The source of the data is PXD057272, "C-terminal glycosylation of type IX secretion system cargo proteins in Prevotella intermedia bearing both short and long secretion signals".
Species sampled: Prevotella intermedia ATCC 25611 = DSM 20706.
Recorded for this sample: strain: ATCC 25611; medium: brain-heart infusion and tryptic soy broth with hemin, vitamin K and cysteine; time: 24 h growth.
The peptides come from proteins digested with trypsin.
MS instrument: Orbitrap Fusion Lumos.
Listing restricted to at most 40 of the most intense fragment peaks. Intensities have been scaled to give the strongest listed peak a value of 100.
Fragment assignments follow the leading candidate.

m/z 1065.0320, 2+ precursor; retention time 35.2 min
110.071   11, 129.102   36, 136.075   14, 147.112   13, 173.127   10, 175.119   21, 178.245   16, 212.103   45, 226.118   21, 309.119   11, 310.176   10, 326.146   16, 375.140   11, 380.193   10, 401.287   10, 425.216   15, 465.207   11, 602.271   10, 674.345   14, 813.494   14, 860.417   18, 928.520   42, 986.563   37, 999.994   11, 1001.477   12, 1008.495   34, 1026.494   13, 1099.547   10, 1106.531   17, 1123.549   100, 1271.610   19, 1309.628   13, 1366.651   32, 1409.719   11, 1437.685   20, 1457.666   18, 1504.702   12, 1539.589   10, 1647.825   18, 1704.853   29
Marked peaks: [(175.119, "y1 +R"), (1026.494, "y9"), (1123.549, "y10 +P"), (1309.628, "y11 +W"), (1366.651, "y12 +G"), (1437.685, "y13 +A"), (1647.825, "y15 +PI"), (1704.853, "y16 +G"), (212.103, "b2 +NP"), (326.146, "b3 +N"), (425.216, "b4 +V"), (1008.495, "y9-18"), (1106.531, "y10-17"), (309.119, "b3-17"), (465.207, "b5-17"), (110.071, "immonium H")]
Leading candidate: NPNVGPIAGWPPHTSVENSR (99%)
Modifications: none; Theoretical neutral mass: 2128.0450 Da; Precursor error: +2.1 ppm; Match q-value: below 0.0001; Stretches of unproven order: N1-P2, P6-I7, P12-S19
Likely also present: DQQVRPSMITDADVEAEAR/2 at m/z 1066.00, with y6 674.345, y8 860.417, b11 1271.610, b13 1457.666, y14 1504.702